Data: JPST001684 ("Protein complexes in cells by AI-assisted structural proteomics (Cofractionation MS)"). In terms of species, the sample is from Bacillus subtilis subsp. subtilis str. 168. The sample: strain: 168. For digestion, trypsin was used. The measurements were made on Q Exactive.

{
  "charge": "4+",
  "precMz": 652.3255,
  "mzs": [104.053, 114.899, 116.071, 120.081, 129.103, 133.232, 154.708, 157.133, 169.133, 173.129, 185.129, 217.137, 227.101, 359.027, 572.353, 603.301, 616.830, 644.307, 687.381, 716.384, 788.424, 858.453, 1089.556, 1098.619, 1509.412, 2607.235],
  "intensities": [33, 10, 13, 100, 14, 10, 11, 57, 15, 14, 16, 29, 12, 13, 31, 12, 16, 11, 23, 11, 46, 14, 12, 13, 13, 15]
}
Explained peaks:
104.053 imm(M)
120.081 imm(F)
217.137 a2
572.353 y5
644.307 b12²⁺
687.381 y6
788.424 y7
Assignment: IMVAGHMDEVGFMVTSITDNGLLR [low]
Precursor neutral mass: 2605.273 Da